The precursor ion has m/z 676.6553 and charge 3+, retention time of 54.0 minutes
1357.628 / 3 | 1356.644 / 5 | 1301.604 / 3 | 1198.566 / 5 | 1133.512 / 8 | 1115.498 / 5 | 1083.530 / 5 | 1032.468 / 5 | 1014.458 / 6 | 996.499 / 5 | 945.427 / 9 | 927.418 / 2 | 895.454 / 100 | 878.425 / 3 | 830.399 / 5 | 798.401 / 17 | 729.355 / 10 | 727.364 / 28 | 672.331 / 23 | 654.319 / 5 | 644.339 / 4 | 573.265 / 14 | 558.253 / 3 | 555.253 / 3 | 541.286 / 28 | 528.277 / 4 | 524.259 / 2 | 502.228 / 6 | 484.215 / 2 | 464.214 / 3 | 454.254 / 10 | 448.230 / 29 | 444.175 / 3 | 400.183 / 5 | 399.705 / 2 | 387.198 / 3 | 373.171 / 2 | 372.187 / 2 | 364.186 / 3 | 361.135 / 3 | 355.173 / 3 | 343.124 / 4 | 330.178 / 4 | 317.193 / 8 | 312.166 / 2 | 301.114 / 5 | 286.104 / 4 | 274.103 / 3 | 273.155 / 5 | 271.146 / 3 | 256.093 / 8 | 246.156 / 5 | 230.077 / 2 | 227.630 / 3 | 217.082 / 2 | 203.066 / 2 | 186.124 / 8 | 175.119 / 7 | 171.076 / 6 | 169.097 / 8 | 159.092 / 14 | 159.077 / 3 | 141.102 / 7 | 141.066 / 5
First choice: SGKGGDAVGTDSTPAWSHAAR, confident, 99%
Mods: none | Calculated mass: 2026.9457 Da | Backbone bonds with an ion: 18 of 20 | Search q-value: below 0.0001 | Source protein: Uncharacterized protein (LtaPh_3408100, A0A640KRK2) | Species: Leishmania tarentolae | Measured neutral mass: 2026.944 Da | Residues the ladder does not order: S1-K3
Fragment annotation: 175.119: y1 | 246.156: y2 | 317.193: y3 | 454.254: y4 | 227.630: y4++ | 541.286: y5 | 271.146: y5++ | 727.364: y6 | 364.186: y6++ | 798.401: y7 | 399.705: y7++ | 895.454: y8 | 448.230: y8++ | 996.499: y9 | 1083.530: y10 | 1198.566: y11 | 1356.644: y13 | 273.155: b3 | 330.178: b4 | 387.198: b5 | 502.228: b6 | 573.265: b7 | 672.331: b8 | 729.355: b9 | 830.399: b10 | 945.427: b11 | 1032.468: b12 | 1133.512: b13 | 1301.604: b15 | 927.418: b20++ | 524.259: y5-NH3 | 878.425: y8-NH3 | 312.166: b4-H2O | 484.215: b6-H2O | 555.253: b7-H2O | 654.319: b8-H2O | 464.214: b11-H2O++ | 1014.458: b12-H2O | 1115.498: b13-H2O | 558.253: b13-H2O++ | 644.339: a8 | 141.066: int GT-H2O | 141.102: int PA-CO | 159.077: int GT | 169.097: int PA | 186.124: int GK | 203.066: int DS | 217.082: int TD | 230.077: int GGD | 256.093: int GTD-H2O | 274.103: int GTD | 301.114: int GGDA | 361.135: int GTDS | 373.171: int VGTD | 159.092: imm. W

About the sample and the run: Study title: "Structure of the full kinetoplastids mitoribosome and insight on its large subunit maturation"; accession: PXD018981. Species listed for the study: Leishmania tarentolae and Trypanosoma cruzi cruzi. The peptides come from proteins digested with trypsin. These are HCD spectra acquired on Q Exactive.